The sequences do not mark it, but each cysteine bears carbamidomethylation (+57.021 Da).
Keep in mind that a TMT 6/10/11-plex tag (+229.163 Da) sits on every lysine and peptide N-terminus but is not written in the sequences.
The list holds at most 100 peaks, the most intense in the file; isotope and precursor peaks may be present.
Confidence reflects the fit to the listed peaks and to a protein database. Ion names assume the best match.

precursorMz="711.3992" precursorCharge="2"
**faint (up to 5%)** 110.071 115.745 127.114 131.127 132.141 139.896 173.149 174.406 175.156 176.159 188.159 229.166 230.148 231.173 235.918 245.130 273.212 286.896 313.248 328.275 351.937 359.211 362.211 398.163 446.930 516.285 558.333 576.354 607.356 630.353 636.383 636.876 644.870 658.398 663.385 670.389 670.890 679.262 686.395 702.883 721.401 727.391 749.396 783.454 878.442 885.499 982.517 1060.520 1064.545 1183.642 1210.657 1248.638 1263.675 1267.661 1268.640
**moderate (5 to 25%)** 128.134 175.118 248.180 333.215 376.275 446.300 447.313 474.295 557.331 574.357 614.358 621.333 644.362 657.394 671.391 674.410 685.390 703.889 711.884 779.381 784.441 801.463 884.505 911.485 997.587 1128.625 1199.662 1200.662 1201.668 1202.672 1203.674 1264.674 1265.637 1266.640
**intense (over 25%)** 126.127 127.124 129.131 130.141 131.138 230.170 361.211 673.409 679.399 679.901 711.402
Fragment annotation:
tag reporter: 126.127
tag reporter: 127.124
tag reporter: 128.134
tag reporter: 129.131
tag reporter: 130.141
tag reporter: 131.138
tag reporter M+1: 132.141
intact tag: 230.170
intact tag M+1: 231.173
a1: 333.215
b1: 361.211
b1 M+1: 362.211
y1: 376.275
a2: 446.300
y2: 447.313
b2: 474.295
b3-CH4SO: 557.331
b3-CH4SO M+1: 558.333
y3: 576.354
b3: 621.333
y4: 673.409
y4 M+1: 674.410
precursor-CH4SO++: 679.399
precursor-CH4SO++ M+1: 679.901
b4-CH4SO: 685.390
b4-CH4SO M+1: 686.395
precursor-NH3++: 702.883
precursor++: 711.402
b4: 749.396
y5-H2O: 783.454
y5-NH3: 784.441
y5: 801.463
y6-CH4SO: 884.505
b6-CH4SO: 911.485
b7-CH4SO: 982.517
y7-CH4SO: 997.587
Proposed sequence: MLM[Oxidation]QPEAK
Estimated confidence: 99%
Could also be: none close
Modifications: oxidation on M3
Molecular formula: C56[13C]8H110N12[15N]2O17S2
Calculated monoisotopic mass: 1420.7824 Da
Matched intensity: 73%
Bond coverage: 7 of 7
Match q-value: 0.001
Source protein: LanC-like protein 2 (Lancl2, Q9JJK2)
Order not shown by the fragments: none

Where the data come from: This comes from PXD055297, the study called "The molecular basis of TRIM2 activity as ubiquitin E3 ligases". The study covers Homo sapiens and Mus musculus. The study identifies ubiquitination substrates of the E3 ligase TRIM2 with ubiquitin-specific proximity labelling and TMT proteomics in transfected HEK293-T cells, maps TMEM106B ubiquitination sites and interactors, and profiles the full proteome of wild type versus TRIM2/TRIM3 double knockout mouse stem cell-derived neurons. Proteolytic enzyme: trypsin. Fragmentation mode: HCD.